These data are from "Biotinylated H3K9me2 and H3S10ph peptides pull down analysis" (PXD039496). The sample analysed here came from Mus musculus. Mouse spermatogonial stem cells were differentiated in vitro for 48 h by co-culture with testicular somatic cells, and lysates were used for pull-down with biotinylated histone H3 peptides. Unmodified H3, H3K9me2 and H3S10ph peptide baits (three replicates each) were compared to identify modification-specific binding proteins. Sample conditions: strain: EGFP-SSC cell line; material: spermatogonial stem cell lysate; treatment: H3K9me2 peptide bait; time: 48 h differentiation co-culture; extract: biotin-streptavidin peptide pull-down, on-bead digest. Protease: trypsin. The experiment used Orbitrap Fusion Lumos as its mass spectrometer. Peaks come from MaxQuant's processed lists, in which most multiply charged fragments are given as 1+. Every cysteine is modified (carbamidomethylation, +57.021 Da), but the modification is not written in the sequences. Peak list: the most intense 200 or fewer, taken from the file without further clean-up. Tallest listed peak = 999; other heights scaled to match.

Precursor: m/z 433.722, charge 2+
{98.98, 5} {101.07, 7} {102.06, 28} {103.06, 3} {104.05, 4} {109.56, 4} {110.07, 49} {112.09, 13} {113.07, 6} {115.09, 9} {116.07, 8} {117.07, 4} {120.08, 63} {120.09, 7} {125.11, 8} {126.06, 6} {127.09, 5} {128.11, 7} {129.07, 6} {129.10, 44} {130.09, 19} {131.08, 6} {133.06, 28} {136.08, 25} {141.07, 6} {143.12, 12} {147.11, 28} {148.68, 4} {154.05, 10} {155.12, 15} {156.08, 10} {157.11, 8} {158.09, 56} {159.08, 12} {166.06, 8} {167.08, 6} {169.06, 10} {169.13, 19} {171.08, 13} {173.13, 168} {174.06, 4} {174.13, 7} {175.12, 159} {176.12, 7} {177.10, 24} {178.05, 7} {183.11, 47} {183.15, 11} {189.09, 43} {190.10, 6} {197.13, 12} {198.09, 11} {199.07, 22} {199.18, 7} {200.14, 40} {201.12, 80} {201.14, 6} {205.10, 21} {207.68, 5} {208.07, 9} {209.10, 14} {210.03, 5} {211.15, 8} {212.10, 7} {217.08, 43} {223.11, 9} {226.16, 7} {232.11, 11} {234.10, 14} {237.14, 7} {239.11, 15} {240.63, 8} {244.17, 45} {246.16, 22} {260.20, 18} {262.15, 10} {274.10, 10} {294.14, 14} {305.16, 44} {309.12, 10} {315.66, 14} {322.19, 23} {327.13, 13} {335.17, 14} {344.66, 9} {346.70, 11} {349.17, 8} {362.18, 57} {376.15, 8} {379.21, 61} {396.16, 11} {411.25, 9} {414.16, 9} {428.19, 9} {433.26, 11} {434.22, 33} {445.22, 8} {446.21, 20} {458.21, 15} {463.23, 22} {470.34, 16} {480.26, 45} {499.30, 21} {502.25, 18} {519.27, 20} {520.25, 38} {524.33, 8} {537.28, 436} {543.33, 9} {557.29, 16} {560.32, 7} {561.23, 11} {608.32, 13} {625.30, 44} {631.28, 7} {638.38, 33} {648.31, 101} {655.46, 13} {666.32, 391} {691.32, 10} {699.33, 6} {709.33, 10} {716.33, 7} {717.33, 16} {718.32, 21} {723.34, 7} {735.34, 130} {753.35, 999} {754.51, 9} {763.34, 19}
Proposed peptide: ISEGTGFR
Reliability: high
Runners-up: -
Elemental formula: C37H59N11O13
Calculated mass: 865.4294 Da
Explained intensity: 72%
Backbone bonds with an ion: 7 of 7
From protein: Probable ATP-dependent RNA helicase DDX52 (Ddx52, Q8K301)
Residues: 258-265
Organism: Mus musculus
Neutral mass: 865.429 Da
Order not shown by the fragments: none
Peaks accounted for:
| m/z | ion |
|---|---|
| 102.06 | Imm-E |
| 103.06 | Imm-E 13C |
| 112.09 | Imm-R-NH3 |
| 120.08 | Imm-F |
| 131.08 | GT-CO internal |
| 141.07 | GT-H2O internal |
| 157.11 | y1-H2O |
| 158.09 | y1-NH3 |
| 159.08 | GT internal |
| 173.13 | a2 |
| 174.13 | a2 13C |
| 175.12 | y1 |
| 176.12 | y1 13C |
| 177.10 | GF-CO internal |
| 183.11 | b2-H2O |
| 189.09 | SE-CO internal |
| 199.07 | SE-H2O internal |
| 201.12 | b2 |
| 205.10 | GF internal |
| 217.08 | SE internal |
| 240.63 | y4^2+ |
| 274.10 | SEG internal |
| 305.16 | y2-NH3 |
| 322.19 | y2 |
| 362.18 | y3-NH3 |
| 379.21 | y3 |
| 463.23 | y4-NH3 |
| 480.26 | y4 |
| 519.27 | y5-H2O |
| 520.25 | y5-NH3 |
| 537.28 | y5 |
| 648.31 | y6-H2O |
| 666.32 | y6 |
| 735.34 | y7-H2O |
| 753.35 | y7 |